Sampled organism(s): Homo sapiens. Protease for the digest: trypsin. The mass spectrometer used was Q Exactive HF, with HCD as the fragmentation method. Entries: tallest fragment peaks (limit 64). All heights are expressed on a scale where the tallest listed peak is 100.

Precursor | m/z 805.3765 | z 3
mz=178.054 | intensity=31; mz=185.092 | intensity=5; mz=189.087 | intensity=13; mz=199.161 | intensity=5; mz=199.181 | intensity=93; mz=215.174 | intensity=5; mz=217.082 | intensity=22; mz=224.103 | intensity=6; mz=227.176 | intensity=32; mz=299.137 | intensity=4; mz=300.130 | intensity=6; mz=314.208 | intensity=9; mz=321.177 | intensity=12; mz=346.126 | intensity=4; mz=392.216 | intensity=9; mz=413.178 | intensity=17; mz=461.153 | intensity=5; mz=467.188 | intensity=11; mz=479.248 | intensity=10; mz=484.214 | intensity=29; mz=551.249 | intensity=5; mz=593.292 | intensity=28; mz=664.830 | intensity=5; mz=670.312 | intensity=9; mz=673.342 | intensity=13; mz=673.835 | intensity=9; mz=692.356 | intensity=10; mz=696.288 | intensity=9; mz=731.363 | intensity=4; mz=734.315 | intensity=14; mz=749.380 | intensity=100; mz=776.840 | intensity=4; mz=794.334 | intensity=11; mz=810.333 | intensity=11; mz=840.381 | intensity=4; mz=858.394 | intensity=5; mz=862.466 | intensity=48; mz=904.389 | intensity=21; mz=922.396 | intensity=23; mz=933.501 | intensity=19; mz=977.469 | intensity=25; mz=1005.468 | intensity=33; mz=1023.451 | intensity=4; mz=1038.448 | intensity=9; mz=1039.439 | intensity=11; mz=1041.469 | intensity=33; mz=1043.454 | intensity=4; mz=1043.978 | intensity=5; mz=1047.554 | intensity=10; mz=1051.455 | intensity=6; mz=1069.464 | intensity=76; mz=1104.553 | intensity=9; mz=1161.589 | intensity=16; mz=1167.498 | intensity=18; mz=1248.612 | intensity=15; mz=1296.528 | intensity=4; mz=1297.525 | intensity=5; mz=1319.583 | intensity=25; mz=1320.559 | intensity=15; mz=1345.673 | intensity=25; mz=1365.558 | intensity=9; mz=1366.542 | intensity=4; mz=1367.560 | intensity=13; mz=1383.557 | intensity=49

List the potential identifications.
1) VSRM(+15.99)EDTSFPSGGNAIGVNSASSK, firm, 99%

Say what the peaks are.
y3: 321.177
y4: 392.216
y5: 479.248
y6: 593.292
y7: 692.356
y8: 749.380
y9: 862.466
y10: 933.501
y11: 1047.554
y13: 1161.589
y14: 1248.612
y15: 1345.673
y15^2: 673.342
b6: 734.315
b8: 922.396
b9: 1069.464
b15^2: 776.840
y8-18: 731.363
y15-17^2: 664.830
b8-64: 858.394
b8-18: 904.389
b9-64: 1005.468
b9-18: 1051.455
a9: 1041.469
int(PS): 185.092
int(TS): 189.087
int(DT): 217.082
int(PSGG): 299.137
int(GGNA): 300.130
int(EDT): 346.126
int(PSGGN): 413.178
int(PSGGNA): 484.214

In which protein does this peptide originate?
Protein enabled homolog (ENAH, Q8N8S7), residues 404 to 427.

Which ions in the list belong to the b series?
b6, b8, b9 and b15.